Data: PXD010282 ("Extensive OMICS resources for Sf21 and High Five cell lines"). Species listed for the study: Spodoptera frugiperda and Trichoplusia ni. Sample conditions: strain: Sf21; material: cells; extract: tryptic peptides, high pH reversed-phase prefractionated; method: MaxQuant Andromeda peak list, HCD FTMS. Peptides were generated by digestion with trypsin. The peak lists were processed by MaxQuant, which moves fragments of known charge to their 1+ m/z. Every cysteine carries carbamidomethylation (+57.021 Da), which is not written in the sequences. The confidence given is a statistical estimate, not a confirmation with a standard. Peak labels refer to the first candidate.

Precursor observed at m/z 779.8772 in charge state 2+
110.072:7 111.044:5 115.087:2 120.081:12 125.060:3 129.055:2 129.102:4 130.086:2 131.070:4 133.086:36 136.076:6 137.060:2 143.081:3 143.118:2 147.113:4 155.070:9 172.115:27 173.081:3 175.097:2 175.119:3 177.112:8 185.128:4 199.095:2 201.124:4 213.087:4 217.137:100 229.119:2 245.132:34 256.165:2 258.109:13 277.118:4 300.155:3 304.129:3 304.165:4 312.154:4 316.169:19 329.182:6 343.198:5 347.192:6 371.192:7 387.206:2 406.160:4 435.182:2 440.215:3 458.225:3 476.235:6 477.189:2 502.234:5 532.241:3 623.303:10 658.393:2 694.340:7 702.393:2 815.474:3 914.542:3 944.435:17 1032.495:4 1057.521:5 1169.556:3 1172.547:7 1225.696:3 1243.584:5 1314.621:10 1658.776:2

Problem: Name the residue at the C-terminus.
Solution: Lysine, symbol K.

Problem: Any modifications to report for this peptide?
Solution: No modifications to list.

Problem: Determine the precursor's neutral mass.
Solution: Result 1557.740 Da; calc: (m/z − 1.00728) × 2.

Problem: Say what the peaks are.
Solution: 147.11 y1+ +K; 347.19 y3+ +EA; 476.24 y4+ +E; 623.30 y5+ +F; 694.34 y6+ +A; 944.44 y8+ +YS; 1057.52 y9+ +I; 1172.55 y10+ +D; 1243.58 y11+ +A; 1314.62 y12+ +A; 245.13 b2+ +MI; 316.17 b3+ +A; 387.21 b4+ +A; 502.23 b5+ +D; 129.10 y1-H2O+; 130.09 y1-NH3+; 201.12 y2-NH3+; 329.18 y3-H2O+; 458.23 y4-H2O+; 217.14 a2+; 115.09 internal AA-CO; 143.08 internal AA; 185.13 internal IA; 229.12 internal DI; 256.17 internal IAA; 258.11 internal AAD; 277.12 internal FE; 300.16 internal ADI; 371.19 internal IAAD; 406.16 internal FEE; 120.08 F immonium; 136.08 Y immonium

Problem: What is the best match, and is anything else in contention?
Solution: MIAADIYSAFEEAK, probability 0.99

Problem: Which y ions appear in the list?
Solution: y1, y3, y4, y5, y6, y8, y9, y10, y11 and y12.